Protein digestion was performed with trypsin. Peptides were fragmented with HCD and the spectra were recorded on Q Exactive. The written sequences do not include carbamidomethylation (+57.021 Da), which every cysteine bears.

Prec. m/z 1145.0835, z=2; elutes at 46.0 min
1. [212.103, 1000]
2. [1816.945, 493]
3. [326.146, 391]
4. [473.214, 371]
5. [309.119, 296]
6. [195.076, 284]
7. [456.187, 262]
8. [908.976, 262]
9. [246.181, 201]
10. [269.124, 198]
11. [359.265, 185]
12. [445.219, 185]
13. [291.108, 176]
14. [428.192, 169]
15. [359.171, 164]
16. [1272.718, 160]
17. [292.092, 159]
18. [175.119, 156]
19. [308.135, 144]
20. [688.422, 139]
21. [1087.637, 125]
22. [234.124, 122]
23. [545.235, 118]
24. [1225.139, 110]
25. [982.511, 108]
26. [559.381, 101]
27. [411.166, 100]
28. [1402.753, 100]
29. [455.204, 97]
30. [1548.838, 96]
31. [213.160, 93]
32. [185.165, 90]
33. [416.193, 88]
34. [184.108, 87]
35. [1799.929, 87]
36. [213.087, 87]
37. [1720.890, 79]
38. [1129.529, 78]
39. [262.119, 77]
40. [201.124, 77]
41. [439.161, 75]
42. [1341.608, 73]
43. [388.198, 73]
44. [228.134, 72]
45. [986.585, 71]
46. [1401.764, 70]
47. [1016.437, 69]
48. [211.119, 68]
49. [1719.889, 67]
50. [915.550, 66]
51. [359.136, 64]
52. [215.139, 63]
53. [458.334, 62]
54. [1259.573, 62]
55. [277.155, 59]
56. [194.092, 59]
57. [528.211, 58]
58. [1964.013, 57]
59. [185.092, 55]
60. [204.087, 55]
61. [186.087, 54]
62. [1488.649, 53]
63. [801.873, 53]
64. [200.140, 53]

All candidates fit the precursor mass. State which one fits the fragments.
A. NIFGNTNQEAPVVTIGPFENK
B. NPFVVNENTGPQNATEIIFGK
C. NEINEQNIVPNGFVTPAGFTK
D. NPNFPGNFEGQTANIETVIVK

NPNFPGNFEGQTANIETVIVK, candidate D.

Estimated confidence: 0.99
Interpreted peaks:
184.108: a2
185.165: int(VI-28)
186.087: int(GQ)
194.092: b2-18
195.076: b2-17
200.140: int(NI-28)
201.124: int(TV)
212.103: b2
213.160: int(VI)
228.134: int(NI)
234.124: int(NF-28)
246.181: y2
262.119: int(NF)
269.124: int(PGN)
308.135: b3-18
309.119: b3-17
326.146: b3
359.171: int(PNF)
359.265: y3
416.193: int(NFPG)
445.219: a4
455.204: b4-18
456.187: b4-17
458.334: y4
473.214: b4
545.235: int(PGNFE)
559.381: y5
688.422: y6
908.976: y17(2+)
915.550: y8
982.511: y18(2+)
986.585: y9
1087.637: y10
1272.718: y12
1401.764: y13
1488.649: b14
1548.838: y14
1719.889: y16
1720.890: y16 isotope
1799.929: y17-17
1816.945: y17
1964.013: y18